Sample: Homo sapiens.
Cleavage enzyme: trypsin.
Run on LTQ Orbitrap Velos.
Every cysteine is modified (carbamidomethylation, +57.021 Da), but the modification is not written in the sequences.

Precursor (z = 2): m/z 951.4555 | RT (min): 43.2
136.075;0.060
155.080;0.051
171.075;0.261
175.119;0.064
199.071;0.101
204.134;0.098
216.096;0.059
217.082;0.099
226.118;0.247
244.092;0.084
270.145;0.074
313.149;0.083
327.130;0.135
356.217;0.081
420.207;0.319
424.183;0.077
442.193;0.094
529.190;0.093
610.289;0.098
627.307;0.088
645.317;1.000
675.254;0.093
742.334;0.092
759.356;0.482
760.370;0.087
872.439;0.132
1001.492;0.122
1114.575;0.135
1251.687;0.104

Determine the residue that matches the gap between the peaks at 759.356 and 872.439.
Measured gap 113.083 versus residue mass 113.084: a match to leucine or isoleucine (L/I).

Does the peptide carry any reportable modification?
No.

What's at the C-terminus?
Lysine, i.e. K.

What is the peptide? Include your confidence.
DTQSNELIEINPQSEGK, secure

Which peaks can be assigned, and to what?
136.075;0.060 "unknown"
155.080;0.051 "unknown"
171.075;0.261 "unknown"
175.119;0.064 "unknown"
199.071;0.101 "b2-H2O"
204.134;0.098 "y2"
216.096;0.059 "internal QS"
217.082;0.099 "b2"
226.118;0.247 "internal PQ"
244.092;0.084 "internal NE"
270.145;0.074 "unknown"
313.149;0.083 "internal PQS"
327.130;0.135 "b3-H2O"
356.217;0.081 "internal ELI"
420.207;0.319 "y4"
424.183;0.077 "unknown"
442.193;0.094 "internal PQSE"
529.190;0.093 "b5-NH3"
610.289;0.098 "unknown"
627.307;0.088 "y6-H2O"
645.317;1.000 "y6"
675.254;0.093 "b6"
742.334;0.092 "y7-NH3"
759.356;0.482 "y7"
760.370;0.087 "unknown"
872.439;0.132 "y8"
1001.492;0.122 "y9"
1114.575;0.135 "y10"
1251.687;0.104 "unknown"

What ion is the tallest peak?
m/z 645.317 is y6: the last 6 residues (PQSEGK), charge 1+.

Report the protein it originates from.
Collagen alpha-1(XVI) chain (COL16A1, Q07092), residues 257 to 273.